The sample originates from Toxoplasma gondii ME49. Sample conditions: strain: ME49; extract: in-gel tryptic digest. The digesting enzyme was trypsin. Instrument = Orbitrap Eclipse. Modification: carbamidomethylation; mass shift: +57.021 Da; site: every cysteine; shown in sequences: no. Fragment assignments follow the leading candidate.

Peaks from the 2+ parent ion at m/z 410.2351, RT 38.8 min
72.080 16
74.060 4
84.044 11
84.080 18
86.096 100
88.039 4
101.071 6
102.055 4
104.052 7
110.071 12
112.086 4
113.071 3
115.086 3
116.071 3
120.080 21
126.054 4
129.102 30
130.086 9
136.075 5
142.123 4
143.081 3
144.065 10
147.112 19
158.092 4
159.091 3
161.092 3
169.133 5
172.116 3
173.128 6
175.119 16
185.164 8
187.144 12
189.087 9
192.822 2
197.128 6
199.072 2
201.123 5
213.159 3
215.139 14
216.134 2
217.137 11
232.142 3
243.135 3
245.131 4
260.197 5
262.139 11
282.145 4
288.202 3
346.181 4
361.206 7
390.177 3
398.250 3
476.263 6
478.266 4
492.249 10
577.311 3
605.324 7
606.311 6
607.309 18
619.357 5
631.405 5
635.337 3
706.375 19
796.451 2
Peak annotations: L/I immonium = 86.096; y_1-H2O = 129.102; y_6 = 706.375; y_1 = 147.112; K-NH3 immonium = 84.080; V immonium = 72.080; b_2 = 215.139; a_2 = 187.144; internal IM-CO = 217.137; y_2 = 262.139; y_4 = 492.249; y_1-NH3 = 130.086; y_3 = 361.206; y_5 = 605.324; M immonium = 104.052; b_2-H2O = 197.128; T immonium = 74.060; internal IM = 245.131; internal TIM = 346.181; D immonium = 88.039
Call: ITIMVDK (99%)
Formula: C36H66N8O11S
Calculated monoisotopic mass: 818.4572 Da
Precursor mass error: -1.9 ppm
Bond coverage: 6 of 6
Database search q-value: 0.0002
Source protein: RNA recognition motif-containing protein (TGME49_211020, A0A125YMJ8)
Organism: Toxoplasma gondii
Order taken from the database: none